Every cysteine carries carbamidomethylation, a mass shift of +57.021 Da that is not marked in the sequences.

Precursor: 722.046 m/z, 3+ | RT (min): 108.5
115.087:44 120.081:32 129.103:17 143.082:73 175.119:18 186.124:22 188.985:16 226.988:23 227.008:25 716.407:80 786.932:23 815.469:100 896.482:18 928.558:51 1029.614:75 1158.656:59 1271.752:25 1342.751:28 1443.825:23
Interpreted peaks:
ion	m/z
y1 +R	175.12
y6	716.41
y7 +V	815.47
y8 +L	928.56
y9 +T	1029.61
y10 +E	1158.66
y11 +L	1271.75
y12 +A	1342.75
y13 +T	1443.83
y14^2 +E	786.93
b2 +AA	143.08
a2	115.09
imm F	120.08
Top candidate: AAQSSFETALETLVEVANKR, probability 99%
Chemical formula: C93H154N26O33
Intensity explained: 84%
Backbone bonds with an ion: 11 of 19
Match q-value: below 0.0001
Source protein: Vacuolar ATPase assembly protein VMA22 (LOC101253850, A0A3Q7FAD8)
Protein's organism: Solanum lycopersicum
Observed mass: 2163.116 Da
Stretches of unproven order: Q3-F6, E15-K19

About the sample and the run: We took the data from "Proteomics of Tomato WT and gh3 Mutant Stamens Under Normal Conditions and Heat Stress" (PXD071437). The material is from Solanum lycopersicum. Recorded for this sample: strain: Micro-Tom; material: stamens from 10 mm floral buds. Digestion: trypsin. Instrument of acquisition: Q Exactive.